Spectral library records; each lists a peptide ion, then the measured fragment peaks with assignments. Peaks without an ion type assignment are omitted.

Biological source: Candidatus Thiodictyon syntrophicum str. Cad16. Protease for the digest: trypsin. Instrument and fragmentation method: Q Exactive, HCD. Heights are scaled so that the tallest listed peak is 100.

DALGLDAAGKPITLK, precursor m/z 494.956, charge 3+
<pre>
    mz 129.102 relInt 33 annotation y1-H2O
    mz 130.086 relInt 14 annotation y1-NH3
    mz 143.118 relInt 48 annotation int. LG-CO
    mz 147.113 relInt 42 annotation y1
    mz 159.076 relInt 100 annotation a2
    mz 171.113 relInt 28 annotation int. LG
    mz 186.124 relInt 9 annotation int. GK
    mz 187.071 relInt 78 annotation b2
    mz 242.149 relInt 8 annotation int. ALG
    mz 260.197 relInt 9 annotation y2
    mz 272.160 relInt 9 annotation a3
    mz 286.139 relInt 39 annotation int. GLD
    mz 312.190 relInt 10 annotation int. PIT
    mz 315.130 relInt 6 annotation int. DAAG
    mz 329.182 relInt 8 annotation a4
    mz 357.176 relInt 8 annotation b4
    mz 361.243 relInt 12 annotation y3
    mz 449.788 relInt 9 annotation y9++
    mz 507.301 relInt 28 annotation y10++
    mz 563.846 relInt 9 annotation y11++
    mz 571.379 relInt 61 annotation y5
    mz 592.357 relInt 95 annotation y12++
    mz 648.898 relInt 21 annotation y13++
    mz 756.496 relInt 41 annotation y7
    mz 827.536 relInt 45 annotation y8
    mz 898.569 relInt 31 annotation y9
    mz 1013.599 relInt 26 annotation y10
</pre>
Assignment confidence: very strong, 99%

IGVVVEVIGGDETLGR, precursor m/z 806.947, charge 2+
<pre>
    mz 171.112 relInt 14 annotation b2
    mz 171.149 relInt 21 annotation int. VV-CO
    mz 175.118 relInt 4 annotation y1
    mz 199.144 relInt 15 annotation int. VV
    mz 229.118 relInt 6 annotation int. VE
    mz 230.078 relInt 5 annotation int. GGD
    mz 232.140 relInt 4 annotation y2
    mz 256.164 relInt 9 annotation int. GVV
    mz 270.181 relInt 36 annotation b3
    mz 328.187 relInt 8 annotation int. VVE
    mz 341.254 relInt 19 annotation a4
    mz 355.234 relInt 7 annotation int. GVVV
    mz 369.248 relInt 35 annotation b4
    mz 446.271 relInt 5 annotation y4
    mz 468.317 relInt 5 annotation b5
    mz 575.315 relInt 23 annotation y5
    mz 579.350 relInt 5 annotation b6-H2O
    mz 597.361 relInt 14 annotation b6
    mz 696.426 relInt 7 annotation b7
    mz 747.361 relInt 23 annotation y7
    mz 804.384 relInt 100 annotation y8
    mz 917.471 relInt 54 annotation y9
    mz 1016.538 relInt 63 annotation y10
    mz 1145.578 relInt 56 annotation y11
    mz 1244.648 relInt 49 annotation y12
    mz 1343.722 relInt 15 annotation y13
</pre>
Assignment confidence: very strong, 99%

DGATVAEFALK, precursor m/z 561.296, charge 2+
<pre>
    mz 120.081 relInt 45 annotation immonium F
    mz 129.102 relInt 10 annotation y1-H2O
    mz 145.061 relInt 13 annotation a2
    mz 147.113 relInt 10 annotation y1
    mz 173.056 relInt 90 annotation b2
    mz 173.128 relInt 11 annotation int. TV-CO
    mz 183.113 relInt 7 annotation int. TV-H2O
    mz 201.087 relInt 12 annotation int. AE
    mz 201.123 relInt 12 annotation int. TV
    mz 219.112 relInt 11 annotation int. FA
    mz 244.093 relInt 34 annotation b3
    mz 260.197 relInt 10 annotation y2
    mz 327.130 relInt 52 annotation b4-H2O
    mz 331.233 relInt 13 annotation y3
    mz 348.154 relInt 16 annotation int. AEF
    mz 607.346 relInt 19 annotation y5
    mz 678.381 relInt 100 annotation y6
    mz 777.449 relInt 38 annotation y7
    mz 878.496 relInt 47 annotation y8
</pre>
Assignment confidence: very strong, 99%

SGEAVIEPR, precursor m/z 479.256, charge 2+
<pre>
    mz 143.118 relInt 10 annotation int. AV-CO
    mz 145.061 relInt 27 annotation b2
    mz 158.093 relInt 5 annotation y1-NH3
    mz 171.112 relInt 5 annotation int. AV
    mz 175.119 relInt 22 annotation y1
    mz 187.071 relInt 9 annotation int. GE
    mz 201.087 relInt 12 annotation int. EA
    mz 215.139 relInt 29 annotation int. IE-CO
    mz 243.134 relInt 22 annotation int. IE
    mz 246.109 relInt 8 annotation a3
    mz 255.145 relInt 26 annotation y2-NH3
    mz 256.092 relInt 5 annotation b3-H2O
    mz 258.109 relInt 7 annotation int. GEA
    mz 272.172 relInt 100 annotation y2
    mz 274.104 relInt 37 annotation b3
    mz 345.142 relInt 24 annotation b4
    mz 401.214 relInt 19 annotation y3
    mz 514.300 relInt 78 annotation y4
    mz 613.367 relInt 52 annotation y5
    mz 684.406 relInt 54 annotation y6
</pre>
Assignment confidence: very strong, 99%